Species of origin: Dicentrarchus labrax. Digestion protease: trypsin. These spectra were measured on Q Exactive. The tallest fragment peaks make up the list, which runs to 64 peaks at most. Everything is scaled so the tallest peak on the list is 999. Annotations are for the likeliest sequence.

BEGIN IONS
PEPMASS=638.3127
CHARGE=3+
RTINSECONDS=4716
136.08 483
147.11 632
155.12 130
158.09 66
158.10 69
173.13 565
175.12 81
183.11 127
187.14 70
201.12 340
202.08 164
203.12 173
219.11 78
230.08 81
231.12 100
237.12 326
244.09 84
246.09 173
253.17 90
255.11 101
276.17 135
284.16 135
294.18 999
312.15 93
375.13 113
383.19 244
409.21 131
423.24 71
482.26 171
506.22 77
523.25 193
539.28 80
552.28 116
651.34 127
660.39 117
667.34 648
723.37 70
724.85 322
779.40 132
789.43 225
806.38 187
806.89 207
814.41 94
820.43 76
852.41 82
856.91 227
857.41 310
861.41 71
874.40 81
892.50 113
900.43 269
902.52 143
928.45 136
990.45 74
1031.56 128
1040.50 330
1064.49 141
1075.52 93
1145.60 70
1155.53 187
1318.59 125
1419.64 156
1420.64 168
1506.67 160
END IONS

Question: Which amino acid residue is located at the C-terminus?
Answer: K, lysine.

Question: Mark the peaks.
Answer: y2 at 294.18, y11++ at 667.34, y1 at 147.11, a2 at 173.13, immonium Y at 136.08, b2 at 201.12, y12++ at 724.85, y14++ 13C at 857.41, y15++ at 900.43, y14++ at 856.91, y13++ 13C at 806.89, y4 at 523.25, y13++ at 806.38, y9 at 1064.49, b3-H2O at 284.16, y2-H2O at 276.17, y3 at 409.21, b2-H2O at 183.11, y7 at 852.41, ND internal at 230.08, y4-NH3 at 506.22, y6 at 723.37

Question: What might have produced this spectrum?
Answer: LSTYDIRPDETVNDFK (confidence 0.99)
Probable second peptide in the scan: SNFNYVEFTR (2+, m/z 638.80): y1 at 175.12, b2 at 202.08, y3 at 423.24, y4 at 552.28, y5 at 651.34, y6 at 814.41, y7 at 928.45, y8 at 1075.52